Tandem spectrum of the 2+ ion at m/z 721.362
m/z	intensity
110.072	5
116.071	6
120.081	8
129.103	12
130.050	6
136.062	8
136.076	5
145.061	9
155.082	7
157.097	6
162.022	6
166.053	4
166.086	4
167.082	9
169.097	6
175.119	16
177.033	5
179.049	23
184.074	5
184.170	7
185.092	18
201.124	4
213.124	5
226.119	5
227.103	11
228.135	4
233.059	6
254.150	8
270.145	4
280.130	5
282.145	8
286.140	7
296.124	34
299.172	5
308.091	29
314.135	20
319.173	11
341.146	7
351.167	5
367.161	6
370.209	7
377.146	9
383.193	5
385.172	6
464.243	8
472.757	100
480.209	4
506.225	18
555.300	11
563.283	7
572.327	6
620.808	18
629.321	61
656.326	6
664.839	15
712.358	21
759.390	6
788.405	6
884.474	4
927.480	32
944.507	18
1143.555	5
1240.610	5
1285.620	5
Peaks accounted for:
120.081 → imm(F)
145.061 → int. GS
157.097 → a2
167.082 → b2-H2O
169.097 → int. AP
175.119 → y1
185.092 → b2
226.119 → int. PAG
227.103 → int. EP
254.150 → a3
282.145 → b3
296.124 → int. PSE-H2O
314.135 → int. PSE
319.173 → y3
351.167 → b4-H2O
385.172 → int. APSE
464.243 → y9-NH3²⁺
472.757 → y9²⁺
480.209 → b5-H2O
555.300 → y5-NH3
572.327 → y5
620.808 → y12-NH3²⁺
629.321 → y12²⁺
656.326 → y13-NH3²⁺
664.839 → y13²⁺
712.358 → precursor-H2O²⁺
759.390 → y7-NH3
927.480 → y9-NH3
944.507 → y9
1143.555 → y11-NH3
1240.610 → y12-NH3
Interpretation: [Acetyl]-AAPSEPAGFPRGSR
Estimated probability: 0.99
Lower-ranked matches: -
Mods: acetylation on the N-terminus
Elemental formula: C62H96N20O20
Intensity explained: 67%
Source protein: FAD-linked sulfhydryl oxidase ALR (Gfer, P56213)
Position in protein: 2-15
Taxon: Mus musculus

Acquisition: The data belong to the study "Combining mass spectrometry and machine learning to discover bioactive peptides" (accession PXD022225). Organism: Mus musculus. Protease: none. Acquired with HCD fragmentation.